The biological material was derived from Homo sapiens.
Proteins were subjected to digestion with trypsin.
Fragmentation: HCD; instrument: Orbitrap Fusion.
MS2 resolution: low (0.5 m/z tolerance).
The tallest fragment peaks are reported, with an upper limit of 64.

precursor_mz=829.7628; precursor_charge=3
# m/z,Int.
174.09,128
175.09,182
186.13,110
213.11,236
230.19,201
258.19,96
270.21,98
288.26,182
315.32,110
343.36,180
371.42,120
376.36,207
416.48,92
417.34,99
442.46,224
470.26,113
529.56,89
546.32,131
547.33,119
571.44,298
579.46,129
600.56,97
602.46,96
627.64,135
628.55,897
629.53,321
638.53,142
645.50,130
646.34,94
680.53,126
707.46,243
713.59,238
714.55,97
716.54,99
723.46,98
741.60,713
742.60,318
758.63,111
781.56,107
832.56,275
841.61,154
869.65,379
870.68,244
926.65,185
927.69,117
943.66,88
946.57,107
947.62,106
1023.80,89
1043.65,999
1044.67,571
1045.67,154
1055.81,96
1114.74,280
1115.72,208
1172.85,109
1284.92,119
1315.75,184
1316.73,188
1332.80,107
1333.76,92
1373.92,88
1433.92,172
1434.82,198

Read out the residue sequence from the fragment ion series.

Precursor: m/z 829.7628; charge: 3+; neutral mass: 2486.267 Da.

Stepping through the y ions from the C-terminus, beginning from water plus a proton (19.018):
y1 175.09: +156.07 = R
y2 288.26: +113.17 = L/I
y3 417.34: +129.08 = E
y4 546.32: +128.98 = E
y5 645.50: +99.18 = V
y7 946.57: +301.07 = tentatively D + W, order unknown
y8 1043.65: +97.08 = P
y9 1114.74: +71.09 = A
y? 1332.80: +218.06 = tentatively A + F, or A + M(+15.99), or M + S, order unknown
y? 1433.92: +101.12 = T
End of the y ladder to MH+: 1053.35 = a stretch of undetermined residues

For the b series, read from the N-terminus and start from a proton (1.007):
b1 343.36: +342.35 = L/I with the terminal +229.16
b2 442.46: +99.10 = V
b3 571.44: +128.98 = E
b4 628.55: +57.11 = G
b5 741.60: +113.05 = L/I
b6 869.65: +128.05 = Q
b7 926.65: +57.00 = G
b? 1373.92: +447.27 = a stretch of undetermined residues

From b 926.65, y 1433.92 and the neutral mass: 127.71 = Q

Combined: (tmt)-LVEGLQGQT<gap 218.06>AP<gap 301.07>VEELR. These steps give only the mass of each gap. Any L could be I.

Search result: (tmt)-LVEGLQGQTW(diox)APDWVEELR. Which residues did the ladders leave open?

Gap 218.06 -> W(diox) (218.069)
Gap 301.07 -> DW (301.106)
Calculated mass 2486.264 Da; observed 2486.267 Da.

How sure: 90%
Fragment matches: 1043.65 -> y8, 628.55 -> b4, 741.60 -> b5, 1044.67 -> y8 13C, 869.65 -> b6, 629.53 -> b4 13C, 742.60 -> b5 13C, 571.44 -> b3, 1114.74 -> y9, 870.68 -> b6 13C, 713.59 -> a5, 442.46 -> b2, 1115.72 -> y9 13C, 1316.73 -> y10-NH3 13C, 926.65 -> b7, 1315.75 -> y10-NH3, 175.09 -> y1, 288.26 -> y2, 343.36 -> b1, 1433.92 -> y11, 841.61 -> a6, 546.32 -> y4, 645.50 -> y5, 927.69 -> b7 13C, 315.32 -> a1, 946.57 -> y7, 1332.80 -> y10, 781.56 -> y12(2+), 417.34 -> y3, 1333.76 -> y10 13C, 416.48 -> y6(2+), 1023.80 -> y17(2+), 1373.92 -> b10